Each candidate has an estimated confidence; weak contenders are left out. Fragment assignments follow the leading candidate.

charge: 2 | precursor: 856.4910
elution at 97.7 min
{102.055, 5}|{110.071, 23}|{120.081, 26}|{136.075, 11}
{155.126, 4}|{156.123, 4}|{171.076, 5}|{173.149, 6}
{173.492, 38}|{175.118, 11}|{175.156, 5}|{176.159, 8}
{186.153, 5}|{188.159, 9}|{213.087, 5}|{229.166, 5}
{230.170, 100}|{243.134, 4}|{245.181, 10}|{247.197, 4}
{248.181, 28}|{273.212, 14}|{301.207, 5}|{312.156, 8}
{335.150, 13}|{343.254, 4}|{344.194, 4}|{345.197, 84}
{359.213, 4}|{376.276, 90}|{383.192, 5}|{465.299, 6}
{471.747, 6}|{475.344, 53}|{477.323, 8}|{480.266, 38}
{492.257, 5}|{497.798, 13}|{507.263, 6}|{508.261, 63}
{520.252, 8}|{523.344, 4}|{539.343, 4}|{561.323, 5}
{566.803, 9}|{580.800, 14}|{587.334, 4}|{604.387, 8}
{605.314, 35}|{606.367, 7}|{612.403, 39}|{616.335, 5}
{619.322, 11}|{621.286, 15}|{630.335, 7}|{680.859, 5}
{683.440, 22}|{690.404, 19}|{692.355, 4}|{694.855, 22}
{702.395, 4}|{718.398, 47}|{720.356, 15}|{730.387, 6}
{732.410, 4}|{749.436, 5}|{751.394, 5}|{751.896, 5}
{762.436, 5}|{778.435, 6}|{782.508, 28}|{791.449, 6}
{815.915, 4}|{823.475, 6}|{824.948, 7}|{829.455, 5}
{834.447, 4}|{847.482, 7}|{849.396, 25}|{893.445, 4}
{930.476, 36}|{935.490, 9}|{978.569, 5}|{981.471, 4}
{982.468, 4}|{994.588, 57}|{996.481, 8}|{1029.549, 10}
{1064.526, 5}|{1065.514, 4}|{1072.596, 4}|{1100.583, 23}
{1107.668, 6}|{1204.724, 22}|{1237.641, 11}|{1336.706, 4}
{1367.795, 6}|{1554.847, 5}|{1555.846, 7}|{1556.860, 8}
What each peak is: 230.170 -> cleaved tag, 376.276 -> y1, 345.197 -> b1, 508.261 -> b2, 994.588 -> y7, 475.344 -> y2, 718.398 -> b4, 612.403 -> y3, 480.266 -> a2, 930.476 -> b6, 605.314 -> b3, 782.508 -> y5, 1100.583 -> b8, 110.071 -> H immonium, 683.440 -> y4, 1204.724 -> y9, 690.404 -> a4, 497.798 -> y7++, 136.075 -> Y immonium, 1237.641 -> b9, 619.322 -> b9++, 1029.549 -> b7, 520.252 -> internal-PDVAH, 312.156 -> internal-PDV, 847.482 -> precursor-H2O++, 1107.668 -> y8, 1367.795 -> y10, 213.087 -> internal-PD, 383.192 -> internal-PDVA, 1336.706 -> b10
Interpretation: [TMT6plex]-DYPLPDVAHVK[TMT6plex] (confident)
Elemental formula: C74[13C]8H128N16[15N]2O21; Theoretical neutral mass: 1710.9711 Da; Error: -2.1 ppm; Residues whose order the peaks leave open: P5-D6

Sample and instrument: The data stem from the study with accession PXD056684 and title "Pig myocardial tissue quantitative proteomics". The sample material stems from Sus scrofa domesticus. Experimental condition: strain: Large White; material: myocardial tissue. The digest was prepared with trypsin. Instrument: Orbitrap Fusion; fragmentation: HCD.